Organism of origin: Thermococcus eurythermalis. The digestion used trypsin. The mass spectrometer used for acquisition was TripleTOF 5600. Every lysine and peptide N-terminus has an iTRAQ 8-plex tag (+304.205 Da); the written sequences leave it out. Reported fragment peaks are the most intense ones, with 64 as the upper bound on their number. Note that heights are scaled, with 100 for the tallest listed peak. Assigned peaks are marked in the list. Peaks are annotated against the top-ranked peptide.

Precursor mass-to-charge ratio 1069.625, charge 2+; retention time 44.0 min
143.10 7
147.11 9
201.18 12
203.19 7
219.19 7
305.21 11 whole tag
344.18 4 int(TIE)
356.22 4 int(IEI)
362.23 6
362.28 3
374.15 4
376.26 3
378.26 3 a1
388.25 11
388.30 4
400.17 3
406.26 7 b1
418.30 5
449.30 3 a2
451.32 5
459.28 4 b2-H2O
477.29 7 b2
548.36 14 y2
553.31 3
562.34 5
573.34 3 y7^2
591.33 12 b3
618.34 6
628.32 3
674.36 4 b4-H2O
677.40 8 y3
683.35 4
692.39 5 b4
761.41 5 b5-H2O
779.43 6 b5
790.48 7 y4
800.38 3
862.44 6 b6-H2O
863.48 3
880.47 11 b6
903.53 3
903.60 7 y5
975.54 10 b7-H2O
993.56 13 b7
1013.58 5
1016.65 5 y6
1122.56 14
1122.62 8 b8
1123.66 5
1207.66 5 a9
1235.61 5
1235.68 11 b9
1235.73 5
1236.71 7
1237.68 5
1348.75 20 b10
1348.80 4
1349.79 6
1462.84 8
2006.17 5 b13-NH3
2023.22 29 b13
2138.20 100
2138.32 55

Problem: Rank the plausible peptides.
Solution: TANTSTIEIILEKP
Confidence in the match: almost certain, 99%
Other contenders: -

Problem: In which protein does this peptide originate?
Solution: DNA/RNA-binding protein Alba (albA, A0A097QW21), residues 78 to 91.

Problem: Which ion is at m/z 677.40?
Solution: The peak at m/z 677.40 is assigned to y3, which represents the last 3 residues (EKP), charge 1+.

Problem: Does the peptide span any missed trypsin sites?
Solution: None present.